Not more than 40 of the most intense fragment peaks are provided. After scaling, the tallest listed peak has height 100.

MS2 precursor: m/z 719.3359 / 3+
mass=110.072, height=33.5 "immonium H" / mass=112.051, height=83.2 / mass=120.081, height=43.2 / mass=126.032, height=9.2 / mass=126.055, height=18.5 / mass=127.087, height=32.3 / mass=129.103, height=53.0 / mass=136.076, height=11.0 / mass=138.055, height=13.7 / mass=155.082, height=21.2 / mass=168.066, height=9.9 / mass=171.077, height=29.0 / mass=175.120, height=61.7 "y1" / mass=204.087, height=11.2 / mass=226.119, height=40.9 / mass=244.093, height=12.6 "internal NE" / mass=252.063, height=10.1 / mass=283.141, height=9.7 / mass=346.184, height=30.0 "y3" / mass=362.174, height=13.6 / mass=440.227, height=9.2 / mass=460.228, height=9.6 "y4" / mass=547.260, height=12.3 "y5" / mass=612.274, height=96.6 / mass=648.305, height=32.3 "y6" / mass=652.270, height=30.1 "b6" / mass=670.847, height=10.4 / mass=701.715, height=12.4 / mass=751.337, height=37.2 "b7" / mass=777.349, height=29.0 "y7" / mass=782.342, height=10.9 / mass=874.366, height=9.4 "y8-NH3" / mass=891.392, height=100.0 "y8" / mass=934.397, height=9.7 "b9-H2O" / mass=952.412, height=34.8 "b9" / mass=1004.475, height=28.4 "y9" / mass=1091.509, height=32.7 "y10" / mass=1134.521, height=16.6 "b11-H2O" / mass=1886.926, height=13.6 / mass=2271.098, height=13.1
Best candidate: N[+0.9840]GVHNEVSNLSLNETSNGNR
Assignment confidence: highly likely
Alternatives: NGVHN[+0.9840]EVSNLSLNETSNGNR (less likely)
Mods: deamidation on N1
Chemical formula: C85H138N30O36
Calculated monoisotopic mass: 2154.9890 Da
Matched intensity: 47%
Cleavages seen: 12 of 19
Organism: Exaiptasia diaphana
Order not fixed by the main ion series: N1-E6, S8-N9, G18-N19

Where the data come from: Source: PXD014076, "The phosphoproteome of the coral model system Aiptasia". Taxonomy: Exaiptasia diaphana. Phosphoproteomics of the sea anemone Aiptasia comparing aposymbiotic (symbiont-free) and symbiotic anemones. Sample conditions: material: whole anemones; extract: TiO2 phosphopeptide enrichment after high pH fractionation. Proteolytic enzyme: trypsin. Peaks come from MaxQuant's processed lists, in which most multiply charged fragments are given as 1+.